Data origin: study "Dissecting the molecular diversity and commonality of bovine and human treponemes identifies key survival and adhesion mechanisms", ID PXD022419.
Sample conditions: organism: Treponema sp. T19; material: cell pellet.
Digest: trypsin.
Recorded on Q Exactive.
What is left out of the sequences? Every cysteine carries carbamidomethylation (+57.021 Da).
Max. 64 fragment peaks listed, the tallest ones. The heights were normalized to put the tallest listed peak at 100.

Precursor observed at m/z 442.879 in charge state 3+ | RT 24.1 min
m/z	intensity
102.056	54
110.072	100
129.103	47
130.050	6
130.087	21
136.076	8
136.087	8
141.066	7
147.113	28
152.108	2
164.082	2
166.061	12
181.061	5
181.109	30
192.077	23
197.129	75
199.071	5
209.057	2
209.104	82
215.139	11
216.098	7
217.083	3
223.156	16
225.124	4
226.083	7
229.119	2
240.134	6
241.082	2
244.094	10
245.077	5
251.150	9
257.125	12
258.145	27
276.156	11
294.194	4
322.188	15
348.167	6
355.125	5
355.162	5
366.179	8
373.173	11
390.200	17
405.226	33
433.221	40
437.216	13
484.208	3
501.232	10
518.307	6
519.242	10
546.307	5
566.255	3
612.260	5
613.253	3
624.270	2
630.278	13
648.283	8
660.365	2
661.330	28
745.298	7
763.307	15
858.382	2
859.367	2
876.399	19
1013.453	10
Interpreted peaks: y1 at 147.113, y2 at 276.156, y3 at 390.200, y4 at 519.242, y5 at 648.283, y6 at 763.307, y7 at 876.399, y8 at 1013.453, y1-H2O at 129.103, y1-NH3 at 130.087, y2-H2O at 258.145, y3-NH3 at 373.173, y4-H2O at 501.232, y5-H2O at 630.278, y6-H2O at 745.298, y7-H2O at 858.382, y7-NH3 at 859.367, b2-H2O at 225.124, b4-H2O at 433.221, b5-H2O at 546.307, b6-H2O at 661.330, a1 at 102.056, a2 at 215.139, int(AH-CO) at 181.109, int(AH) at 209.104, int(EN-CO) at 216.098, int(DE-CO) at 217.083, int(HI-CO) at 223.156, int(EN-H2O) at 226.083, int(ID) at 229.119, int(EN) at 244.094, int(DE) at 245.077, int(HI) at 251.150, int(LAH) at 322.188, int(HID) at 366.179, int(AHID) at 437.216, imm(H) at 110.072
Assignment: ELAHIDEENEK
Estimated probability: 0.99
Other contenders: none close
Modified residues: none
Monoisotopic mass: 1325.6099 Da
Explained intensity: 74%
Bonds covered: 8 of 10
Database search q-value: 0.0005
Protein: Glutaconyl-CoA decarboxylase subunit alpha (HMPREF9195_01433, A0AA87TER5)
Location: 19-29